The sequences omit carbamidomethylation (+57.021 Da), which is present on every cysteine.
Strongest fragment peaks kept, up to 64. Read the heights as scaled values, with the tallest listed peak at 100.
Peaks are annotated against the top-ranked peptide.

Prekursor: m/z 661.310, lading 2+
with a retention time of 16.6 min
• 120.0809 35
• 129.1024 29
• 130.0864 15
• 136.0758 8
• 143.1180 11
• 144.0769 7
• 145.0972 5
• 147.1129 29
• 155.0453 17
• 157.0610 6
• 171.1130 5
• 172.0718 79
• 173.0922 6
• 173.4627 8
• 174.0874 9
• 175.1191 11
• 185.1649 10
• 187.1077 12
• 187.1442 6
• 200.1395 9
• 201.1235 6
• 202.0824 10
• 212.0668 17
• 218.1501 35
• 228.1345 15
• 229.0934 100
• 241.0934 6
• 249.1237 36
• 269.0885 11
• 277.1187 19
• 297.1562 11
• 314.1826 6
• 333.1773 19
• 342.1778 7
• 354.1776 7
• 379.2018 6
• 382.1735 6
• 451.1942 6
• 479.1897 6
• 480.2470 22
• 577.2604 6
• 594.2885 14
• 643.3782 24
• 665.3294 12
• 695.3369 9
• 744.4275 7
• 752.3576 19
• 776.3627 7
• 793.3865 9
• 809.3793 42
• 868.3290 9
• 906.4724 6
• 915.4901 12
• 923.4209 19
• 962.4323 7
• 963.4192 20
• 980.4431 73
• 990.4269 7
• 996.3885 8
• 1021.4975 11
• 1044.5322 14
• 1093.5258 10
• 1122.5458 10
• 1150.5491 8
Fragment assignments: imm F at 120.0809 | y1-H2O at 129.1024 | y1-NH3 at 130.0864 | internal GL-CO at 143.1180 | a2 at 144.0769 | y1 at 147.1129 | b2-NH3 at 155.0453 | internal GL at 171.1130 | b2 at 172.0718 | y2-H2O at 200.1395 | y2-NH3 at 201.1235 | b3-NH3 at 212.0668 | y2 at 218.1501 | internal GGL at 228.1345 | b3 at 229.0934 | a4 at 314.1826 | y3 at 333.1773 | b4 at 342.1778 | b5-NH3 at 382.1735 | y4 at 480.2470 | y5-NH3 at 577.2604 | y5 at 594.2885 | y6 at 695.3369 | y7 at 752.3576 | y8 at 809.3793 | y9 at 923.4209 | y10-H2O at 962.4323 | y10-NH3 at 963.4192 | y10 at 980.4431 | y11 at 1093.5258 | y12 at 1150.5491
Top candidate: NGGLGNGGTNFDAK
Posterior probability: 0.99
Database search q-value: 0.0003
Measured neutral mass: 1320.605 Da

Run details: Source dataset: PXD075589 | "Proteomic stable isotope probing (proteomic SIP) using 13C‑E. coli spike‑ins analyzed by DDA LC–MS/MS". The sample: organism: mouse gut microbiome with Escherichia coli spike-in; material: feces peptides spiked with E. coli peptides; treatment: 13C-labeled E. coli peptide spike-in; dose: 2 atom% 13C. Protein digestion was performed with trypsin. Acquisition details: instrument Orbitrap Fusion, fragmentation HCD.